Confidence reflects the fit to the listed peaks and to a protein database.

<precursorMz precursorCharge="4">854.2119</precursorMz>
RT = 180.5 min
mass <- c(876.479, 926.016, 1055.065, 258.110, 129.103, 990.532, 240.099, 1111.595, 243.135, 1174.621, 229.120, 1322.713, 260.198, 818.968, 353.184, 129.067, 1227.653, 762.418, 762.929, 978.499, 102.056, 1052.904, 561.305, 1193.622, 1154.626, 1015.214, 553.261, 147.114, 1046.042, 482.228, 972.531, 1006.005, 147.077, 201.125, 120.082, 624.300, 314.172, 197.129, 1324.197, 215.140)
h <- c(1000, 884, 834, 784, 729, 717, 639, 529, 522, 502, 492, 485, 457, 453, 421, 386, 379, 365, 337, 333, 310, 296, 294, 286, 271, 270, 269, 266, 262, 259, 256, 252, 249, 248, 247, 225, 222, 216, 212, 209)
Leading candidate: EQLEAAKPEPVIEEVDLANLAPRKPDWDLK
Confidence in the match: 90%
Mods: none; Elemental formula: C153H245N39O49; Precursor error: +9.0 ppm; Bond coverage: 14 of 29; Source protein: Coiled-coil domain-containing protein 12 (CCDC12, Q8WUD4); Protein positions: 88-117
Fragment annotation:
876.479	y15^2
926.016	y16^2
1055.065	y18^2
258.110	b2
129.103	y1-H2O
990.532	y17^2
240.099	b2-H2O
1111.595	y19^2
243.135	LE internal
1174.621	b11-H2O
229.120	EV internal
1322.713	y23^2
260.198	y2
818.968	y14^2
353.184	b3-H2O
762.418	y13^2
978.499	b9-H2O
102.056	a1
1052.904	y28^3
561.305	y4
1154.626	y9
1015.214	y27^3
553.261	b5-H2O
147.114	y1
1046.042	y18-H2O^2
482.228	b4-H2O
201.125	EV-CO internal
624.300	b6-H2O
314.172	LEA internal
197.129	PV internal
215.140	LE-CO internal

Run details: Source species: Homo sapiens. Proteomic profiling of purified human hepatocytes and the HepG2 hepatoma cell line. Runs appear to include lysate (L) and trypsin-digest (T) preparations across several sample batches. Recorded for this sample: method: Q Exactive, LC-MS/MS. For digestion, trypsin was used. Dissociation method: HCD.